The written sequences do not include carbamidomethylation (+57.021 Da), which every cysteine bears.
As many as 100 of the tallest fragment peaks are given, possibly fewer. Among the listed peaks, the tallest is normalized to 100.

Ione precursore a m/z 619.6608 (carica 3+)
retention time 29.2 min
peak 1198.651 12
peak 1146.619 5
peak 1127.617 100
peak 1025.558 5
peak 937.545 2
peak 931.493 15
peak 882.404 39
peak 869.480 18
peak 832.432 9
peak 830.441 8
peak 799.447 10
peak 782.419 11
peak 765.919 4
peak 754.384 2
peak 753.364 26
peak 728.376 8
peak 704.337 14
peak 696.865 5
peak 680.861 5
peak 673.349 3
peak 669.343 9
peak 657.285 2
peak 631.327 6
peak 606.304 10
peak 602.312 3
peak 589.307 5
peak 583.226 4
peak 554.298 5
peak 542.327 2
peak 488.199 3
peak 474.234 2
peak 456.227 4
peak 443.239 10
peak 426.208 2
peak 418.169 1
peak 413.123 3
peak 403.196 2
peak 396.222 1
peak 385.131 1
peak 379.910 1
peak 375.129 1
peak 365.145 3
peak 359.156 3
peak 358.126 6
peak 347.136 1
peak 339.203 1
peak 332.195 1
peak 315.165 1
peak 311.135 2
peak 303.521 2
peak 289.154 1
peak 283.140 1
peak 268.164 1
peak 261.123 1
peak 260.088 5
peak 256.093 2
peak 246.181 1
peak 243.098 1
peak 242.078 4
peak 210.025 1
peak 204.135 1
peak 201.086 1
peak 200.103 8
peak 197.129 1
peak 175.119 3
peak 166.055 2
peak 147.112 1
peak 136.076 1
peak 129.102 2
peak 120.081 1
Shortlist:
#1 AQLAQM[Oxidation]APVVKDEWVR, probability 0.99
Modifications: oxidation on M6 | Explained intensity: 45% | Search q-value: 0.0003 | Taxon: Chlamydomonas reinhardtii | Stretches of unproven order: A1-Q2, L3-Q5, P8-V9, E13-V15
Explained peaks: 175.119 (y1+ +R) | 589.307 (y4+ +EWV) | 704.337 (y5+ +D) | 832.432 (y6+ +K) | 931.493 (y7+ +V) | 1127.617 (y9+ +PV) | 1198.651 (y10+ +A) | 673.349 (y11++ +M[Oxidation]) | 200.103 (b2+ +AQ) | 1025.558 (b10+) | 443.239 (y3-NH3+) | 728.376 (y12-H2O++) | 197.129 (internal-PV) | 268.164 (internal-APV) | 347.136 (internal-AQM[Oxidation])

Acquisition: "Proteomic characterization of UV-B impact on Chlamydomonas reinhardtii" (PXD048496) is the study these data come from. The sample was prepared from Chlamydomonas reinhardtii. The sample: material: cells, membrane-enriched pellet; treatment: control (UV-B blocked); time: 16 h; medium: High Salt Medium. The sample was digested using trypsin. Acquisition was done on Q Exactive HF.